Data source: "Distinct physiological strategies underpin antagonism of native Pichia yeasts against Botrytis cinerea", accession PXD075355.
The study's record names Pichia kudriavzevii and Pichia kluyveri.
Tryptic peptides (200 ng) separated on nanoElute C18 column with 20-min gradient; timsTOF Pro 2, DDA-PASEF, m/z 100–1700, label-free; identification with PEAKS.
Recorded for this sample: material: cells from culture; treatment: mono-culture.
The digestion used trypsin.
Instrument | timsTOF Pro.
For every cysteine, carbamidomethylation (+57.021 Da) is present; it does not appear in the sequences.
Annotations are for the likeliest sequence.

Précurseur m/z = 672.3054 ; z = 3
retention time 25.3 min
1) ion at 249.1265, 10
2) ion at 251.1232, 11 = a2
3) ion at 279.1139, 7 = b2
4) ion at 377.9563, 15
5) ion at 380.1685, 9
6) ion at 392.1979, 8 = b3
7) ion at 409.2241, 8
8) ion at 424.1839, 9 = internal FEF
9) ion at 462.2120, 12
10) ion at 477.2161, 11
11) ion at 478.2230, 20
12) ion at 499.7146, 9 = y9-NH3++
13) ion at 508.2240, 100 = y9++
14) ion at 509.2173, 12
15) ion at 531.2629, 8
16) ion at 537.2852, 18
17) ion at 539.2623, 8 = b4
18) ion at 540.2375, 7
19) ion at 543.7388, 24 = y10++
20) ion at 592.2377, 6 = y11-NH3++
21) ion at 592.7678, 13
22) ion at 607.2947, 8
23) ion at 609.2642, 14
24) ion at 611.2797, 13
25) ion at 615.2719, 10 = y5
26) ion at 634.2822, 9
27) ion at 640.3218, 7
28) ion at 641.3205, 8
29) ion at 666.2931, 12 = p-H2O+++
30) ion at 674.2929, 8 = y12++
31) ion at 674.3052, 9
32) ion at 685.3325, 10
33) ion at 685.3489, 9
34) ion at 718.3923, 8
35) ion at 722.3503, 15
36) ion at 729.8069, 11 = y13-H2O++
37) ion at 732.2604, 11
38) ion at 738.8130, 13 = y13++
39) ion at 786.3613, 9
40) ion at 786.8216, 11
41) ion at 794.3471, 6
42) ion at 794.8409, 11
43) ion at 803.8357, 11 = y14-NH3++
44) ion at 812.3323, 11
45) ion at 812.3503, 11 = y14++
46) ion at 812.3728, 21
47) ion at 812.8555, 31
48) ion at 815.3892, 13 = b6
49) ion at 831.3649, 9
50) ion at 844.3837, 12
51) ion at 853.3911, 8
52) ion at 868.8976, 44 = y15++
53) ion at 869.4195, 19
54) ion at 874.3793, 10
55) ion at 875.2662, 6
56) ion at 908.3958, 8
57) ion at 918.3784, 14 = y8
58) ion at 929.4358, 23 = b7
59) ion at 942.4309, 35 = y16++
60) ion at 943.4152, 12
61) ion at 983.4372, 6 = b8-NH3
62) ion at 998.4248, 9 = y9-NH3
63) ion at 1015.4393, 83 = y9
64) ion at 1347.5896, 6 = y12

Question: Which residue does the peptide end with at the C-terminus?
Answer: Lysine, K.

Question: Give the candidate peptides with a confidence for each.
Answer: MFLFEFNAPSDTSEDHK
Confidence: very strong, 99%